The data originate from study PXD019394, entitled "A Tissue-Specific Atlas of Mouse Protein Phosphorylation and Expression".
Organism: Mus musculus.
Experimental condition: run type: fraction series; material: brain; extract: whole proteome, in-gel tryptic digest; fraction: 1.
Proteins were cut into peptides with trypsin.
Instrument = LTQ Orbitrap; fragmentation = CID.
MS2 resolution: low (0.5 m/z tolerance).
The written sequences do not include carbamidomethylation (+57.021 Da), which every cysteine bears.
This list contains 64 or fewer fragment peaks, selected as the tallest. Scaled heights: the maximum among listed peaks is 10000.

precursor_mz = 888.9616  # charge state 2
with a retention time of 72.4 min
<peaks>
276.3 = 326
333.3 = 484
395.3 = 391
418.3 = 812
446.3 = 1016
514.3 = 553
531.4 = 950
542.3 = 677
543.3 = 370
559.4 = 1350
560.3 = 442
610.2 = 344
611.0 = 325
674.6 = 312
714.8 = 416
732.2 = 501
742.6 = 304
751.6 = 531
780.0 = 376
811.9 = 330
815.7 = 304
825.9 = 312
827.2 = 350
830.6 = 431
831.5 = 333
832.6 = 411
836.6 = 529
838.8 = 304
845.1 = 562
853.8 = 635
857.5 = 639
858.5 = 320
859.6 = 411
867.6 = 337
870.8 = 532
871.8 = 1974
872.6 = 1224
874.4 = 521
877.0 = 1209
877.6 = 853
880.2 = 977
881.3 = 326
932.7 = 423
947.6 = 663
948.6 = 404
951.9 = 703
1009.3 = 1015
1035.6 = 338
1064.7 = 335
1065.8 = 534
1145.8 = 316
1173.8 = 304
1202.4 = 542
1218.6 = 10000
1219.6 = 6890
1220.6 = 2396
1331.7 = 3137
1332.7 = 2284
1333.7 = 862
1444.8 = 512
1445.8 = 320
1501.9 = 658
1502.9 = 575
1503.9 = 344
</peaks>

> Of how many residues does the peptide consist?
16 residues long.

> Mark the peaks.
947.6 = y8; 1331.7 = y12; 1501.9 = y14; 751.6 = y14++; 276.3 = b2; 830.6 = b8; 542.3 = b5-NH3; 418.3 = a4; 531.4 = a5; 859.6 = a9; 446.3 = y3 or b4; 559.4 = b5 or y4; 1218.6 = y11 or b12; 880.2 = precursor-H2O++; 948.6 = y8 13C; 1332.7 = y12 13C; 1502.9 = y14 13C

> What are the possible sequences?
FQGILPSSGSEDLLWK
Certainty: 0.99

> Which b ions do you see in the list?
b2 and b8.

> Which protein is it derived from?
Lysosomal-trafficking regulator (Lyst, P97412), residues 674 to 689.

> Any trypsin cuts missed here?
It has none.